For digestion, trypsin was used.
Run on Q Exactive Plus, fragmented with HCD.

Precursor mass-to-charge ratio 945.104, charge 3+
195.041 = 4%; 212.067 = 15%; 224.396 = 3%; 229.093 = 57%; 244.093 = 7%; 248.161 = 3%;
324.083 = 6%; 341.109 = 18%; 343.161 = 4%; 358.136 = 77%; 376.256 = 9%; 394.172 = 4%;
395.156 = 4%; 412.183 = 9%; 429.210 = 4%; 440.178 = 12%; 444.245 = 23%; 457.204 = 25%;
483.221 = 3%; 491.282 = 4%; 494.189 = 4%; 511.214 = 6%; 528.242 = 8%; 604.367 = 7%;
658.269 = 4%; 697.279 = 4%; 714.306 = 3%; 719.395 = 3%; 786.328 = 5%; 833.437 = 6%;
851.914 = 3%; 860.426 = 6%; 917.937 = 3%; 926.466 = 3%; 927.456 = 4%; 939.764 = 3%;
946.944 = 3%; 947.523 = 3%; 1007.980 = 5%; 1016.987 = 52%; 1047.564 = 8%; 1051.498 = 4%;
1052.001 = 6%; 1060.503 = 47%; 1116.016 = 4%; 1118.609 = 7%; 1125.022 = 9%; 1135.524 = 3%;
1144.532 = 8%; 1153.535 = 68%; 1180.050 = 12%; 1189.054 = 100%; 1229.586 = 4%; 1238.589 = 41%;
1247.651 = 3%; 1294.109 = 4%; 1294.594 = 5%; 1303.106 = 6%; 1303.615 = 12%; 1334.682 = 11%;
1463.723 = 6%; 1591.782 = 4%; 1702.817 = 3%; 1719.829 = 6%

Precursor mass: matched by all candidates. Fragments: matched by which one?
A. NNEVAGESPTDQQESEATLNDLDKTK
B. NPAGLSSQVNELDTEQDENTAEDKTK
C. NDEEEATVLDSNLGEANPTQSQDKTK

A

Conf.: 0.99
Peak annotations:
212.07 b2-NH3
229.09 b2
244.09 NE internal
248.16 y2
341.11 b3-NH3
343.16 NEV internal
358.14 b3
376.26 y3
429.21 a4
440.18 b4-NH3
457.20 b4
491.28 y4
511.21 b5-NH3
528.24 b5
604.37 y5
697.28 b7-NH3
714.31 b7
719.40 y6
833.44 y7
851.91 y15-NH3(2+)
860.43 y15(2+)
917.94 y16(2+)
1007.98 y18-H2O(2+)
1016.99 y18(2+)
1047.56 y9
1051.50 y19-H2O(2+)
1052.00 y19-H2O(2+) M+1
1060.50 y19(2+)
1116.02 y20-H2O(2+)
1118.61 y10
1125.02 y20(2+)
1144.53 y21-H2O(2+)
1153.54 y21(2+)
1180.05 y22-H2O(2+)
1189.05 y22(2+)
1229.59 y23-H2O(2+)
1238.59 y23(2+)
1247.65 y11
1294.11 y24-H2O(2+)
1294.59 y24-NH3(2+)
1303.11 y24(2+)
1303.62 y24(2+) M+1
1334.68 y12
1463.72 y13
1591.78 y14
1702.82 y15-NH3
1719.83 y15